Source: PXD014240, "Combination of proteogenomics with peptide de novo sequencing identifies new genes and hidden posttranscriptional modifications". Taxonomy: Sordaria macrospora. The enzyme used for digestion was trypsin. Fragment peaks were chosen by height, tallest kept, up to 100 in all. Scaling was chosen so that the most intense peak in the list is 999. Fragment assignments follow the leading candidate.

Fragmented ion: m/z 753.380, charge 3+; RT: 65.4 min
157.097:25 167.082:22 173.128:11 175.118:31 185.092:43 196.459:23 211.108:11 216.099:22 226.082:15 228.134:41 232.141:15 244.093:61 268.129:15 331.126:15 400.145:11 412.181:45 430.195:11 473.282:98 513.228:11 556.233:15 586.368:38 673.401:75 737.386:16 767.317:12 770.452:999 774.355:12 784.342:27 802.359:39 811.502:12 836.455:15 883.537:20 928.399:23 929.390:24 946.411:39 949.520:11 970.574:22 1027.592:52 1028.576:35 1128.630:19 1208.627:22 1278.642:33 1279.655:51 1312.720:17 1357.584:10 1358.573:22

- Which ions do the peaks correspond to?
  175.118: y1 +R, 232.141: y2 +G, 473.282: y5 +GLA, 586.368: y6 +I, 673.401: y7 +S, 770.452: y8 +P, 883.537: y9 +I, 970.574: y10 +S, 1027.592: y11 +G, 1128.630: y12 +T, 1312.720: y14 +PS, 244.093: b2 +NE, 331.126: b3 +S, 802.359: b8, 946.411: b10 +GS, 226.082: b2-18, 400.145: b4-18, 513.228: b5-18, 784.342: b8-18, 928.399: b10-18, 929.390: b10-17, 1357.584: b15-18, 1358.573: b15-17, 216.099: a2, 157.097: internal GV, 167.082: internal SP-18, 185.092: internal SP, 430.195: internal PSTGS

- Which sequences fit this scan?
  NESSLDGVGSPSTGSIPSIGLAGR (99%)

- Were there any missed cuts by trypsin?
  Zero.

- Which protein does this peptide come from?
  non-specific serine/threonine protein kinase (SMACR_03569, A0A8S8ZZB4), residues 460 to 483.

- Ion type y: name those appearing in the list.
  y1, y2, y5, y6, y7, y8, y9, y10, y11, y12 and y14.

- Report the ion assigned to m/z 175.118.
  The ion at m/z 175.118 is y1, corresponding to the last residue (R), charge 1+.